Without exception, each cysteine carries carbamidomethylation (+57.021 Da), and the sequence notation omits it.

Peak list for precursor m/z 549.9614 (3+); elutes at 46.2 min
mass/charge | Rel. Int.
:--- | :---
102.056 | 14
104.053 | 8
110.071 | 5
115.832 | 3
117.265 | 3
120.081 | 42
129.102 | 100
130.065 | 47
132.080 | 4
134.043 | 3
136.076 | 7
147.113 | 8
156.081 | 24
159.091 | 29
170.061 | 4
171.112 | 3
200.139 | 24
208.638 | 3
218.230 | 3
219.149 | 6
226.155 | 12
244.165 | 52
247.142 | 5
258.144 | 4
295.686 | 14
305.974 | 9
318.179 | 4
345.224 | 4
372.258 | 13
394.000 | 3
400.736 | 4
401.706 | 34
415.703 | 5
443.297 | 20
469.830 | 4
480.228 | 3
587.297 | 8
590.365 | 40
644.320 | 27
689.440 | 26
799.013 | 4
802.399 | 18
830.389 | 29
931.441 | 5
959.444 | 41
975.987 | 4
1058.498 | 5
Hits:
1. MGRLEGWEVFAKPK, 99%
Modifications: none
Theoretical neutral mass: 1646.8603 Da
Precursor mass error: +1.3 ppm
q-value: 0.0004
Protein: NADH dehydrogenase [ubiquinone] 1 alpha subcomplex subunit 11 (NDUFA11, Q86Y39)
Protein's organism: Homo sapiens
Observed mass: 1646.862 Da
Order taken from the database: M1-E5
Fragment assignments: y1 at 147.113 | y2 at 244.165 | y3 at 372.258 | y4 at 443.297 | y5 at 590.365 | y5++ at 295.686 | y6 at 689.440 | y6++ at 345.224 | b5 at 587.297 | b6 at 644.320 | b7 at 830.389 | b7++ at 415.703 | b8 at 959.444 | b8++ at 480.228 | b9 at 1058.498 | y1-H2O at 129.102 | y2-H2O at 226.155 | y7-H2O++ at 400.736 | a7 at 802.399 | a8 at 931.441 | int(AK) at 200.139 | int(VF-CO) at 219.149 | int(VF) at 247.142 | int(VFA) at 318.179 | imm. E at 102.056 | imm. M at 104.053 | imm. F at 120.081 | imm. W at 159.091

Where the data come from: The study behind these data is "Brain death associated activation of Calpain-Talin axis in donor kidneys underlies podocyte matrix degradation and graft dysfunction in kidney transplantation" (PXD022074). The biological source of the sample is Homo sapiens. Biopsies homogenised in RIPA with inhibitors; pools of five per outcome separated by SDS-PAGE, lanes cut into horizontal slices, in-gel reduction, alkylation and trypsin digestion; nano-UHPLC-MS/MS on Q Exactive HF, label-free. Sample conditions: run type: fraction series; material: kidney cortex biopsy, pooled; fraction: gel slice 23. Digestion of the proteins employed trypsin. Data were collected on Q Exactive HF.